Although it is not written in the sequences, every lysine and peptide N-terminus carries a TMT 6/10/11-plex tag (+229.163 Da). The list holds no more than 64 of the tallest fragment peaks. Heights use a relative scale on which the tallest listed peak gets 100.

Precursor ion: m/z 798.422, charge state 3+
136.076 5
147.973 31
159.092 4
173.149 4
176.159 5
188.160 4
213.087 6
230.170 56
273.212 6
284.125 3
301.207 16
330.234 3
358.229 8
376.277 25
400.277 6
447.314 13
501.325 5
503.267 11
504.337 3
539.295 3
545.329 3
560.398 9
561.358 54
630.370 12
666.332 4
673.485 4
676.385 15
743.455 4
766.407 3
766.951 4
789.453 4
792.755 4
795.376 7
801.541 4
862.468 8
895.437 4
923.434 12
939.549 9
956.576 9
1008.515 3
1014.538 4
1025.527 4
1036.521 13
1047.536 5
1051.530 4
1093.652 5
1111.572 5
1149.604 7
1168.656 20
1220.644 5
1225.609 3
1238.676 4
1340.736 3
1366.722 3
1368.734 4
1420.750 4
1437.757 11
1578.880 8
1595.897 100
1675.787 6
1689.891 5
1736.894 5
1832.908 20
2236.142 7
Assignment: AVTELGRPDAEYWN(deam)GQK
Match probability: 99%
Modifications: deamidation on N14
Elemental formula: C101[13C]8H167N25[15N]2O33
Monoisotopic mass: 2392.2429 Da
Intensity explained: 47%
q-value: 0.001
Peak identities: immonium Y = 136.076; immonium W = 159.092; cleaved tag = 230.170; a1 = 273.212; PDA internal = 284.125; b1 = 301.207; y1 = 376.277; b2 = 400.277; b3 = 501.325; y2 = 504.337; y3 = 561.358; b4 = 630.370; y4 = 676.385; b5 = 743.455; b12²⁺ = 766.407; parent-NH3³⁺ = 792.755; y5 = 862.468; b7-NH3 = 939.549; b7 = 956.576; y6 = 1025.527; b9 = 1168.656; y8 = 1225.609; a11 = 1340.736; b11 = 1368.734; b14 = 1832.908

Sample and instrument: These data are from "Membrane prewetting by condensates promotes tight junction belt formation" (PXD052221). The origin of the sample is Canis lupus familiaris. Sample details: strain: MDCK-II. The enzyme used for digestion was trypsin. Which instrument? Orbitrap Fusion Lumos.